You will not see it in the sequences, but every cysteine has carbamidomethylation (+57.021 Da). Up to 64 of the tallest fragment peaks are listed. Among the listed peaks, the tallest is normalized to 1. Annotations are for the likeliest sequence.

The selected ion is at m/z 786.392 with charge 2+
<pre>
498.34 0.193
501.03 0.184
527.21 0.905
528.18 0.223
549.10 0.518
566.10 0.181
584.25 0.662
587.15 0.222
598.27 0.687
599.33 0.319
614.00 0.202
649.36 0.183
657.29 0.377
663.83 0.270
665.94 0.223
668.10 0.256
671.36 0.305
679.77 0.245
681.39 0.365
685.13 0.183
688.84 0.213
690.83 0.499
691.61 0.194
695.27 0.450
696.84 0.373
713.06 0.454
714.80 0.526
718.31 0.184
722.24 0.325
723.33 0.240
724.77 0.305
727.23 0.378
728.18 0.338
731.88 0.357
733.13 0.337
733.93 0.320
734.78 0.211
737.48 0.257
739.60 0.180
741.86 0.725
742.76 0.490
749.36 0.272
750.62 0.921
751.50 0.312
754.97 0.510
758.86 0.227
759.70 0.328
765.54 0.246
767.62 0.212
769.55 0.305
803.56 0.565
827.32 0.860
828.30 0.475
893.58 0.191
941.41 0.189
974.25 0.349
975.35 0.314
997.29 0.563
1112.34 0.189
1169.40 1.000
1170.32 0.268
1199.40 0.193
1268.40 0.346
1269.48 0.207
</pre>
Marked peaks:
527.21	y5
598.27	y6
713.06	y7
827.32	y8
997.29	y10
1112.34	y11
1169.40	y12
1268.40	y13
974.25	b10
614.00	b7-18
528.18	y5 isotope
599.33	y6 isotope
828.30	y8 isotope
1170.32	y12 isotope
1269.48	y13 isotope
Candidates, best first:
1. VGM[+15.9949]VGDGINDAPALAR	firm
PTMs: oxidation on M3
Protein: P-type Zn(2+) transporter (cadA-III, Q88CP1)
Location: 641-656
Protein's organism: Pseudomonas putida

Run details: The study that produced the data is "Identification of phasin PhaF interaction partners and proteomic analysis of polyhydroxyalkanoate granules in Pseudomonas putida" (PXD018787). The sample under study is from Pseudomonas putida KT2440. Experimental condition: strain: KT2440; material: PHA granules; medium: M63 nitrogen-limited minimal medium with 15 mM sodium octanoate; time: 24 hours; extract: glycerol gradient granule isolation. Cleaved with trypsin. The fragmentation method was CID, and the measurements were made on LTQ Orbitrap Velos. Low-resolution MS/MS; allow 0.5 m/z on fragment masses.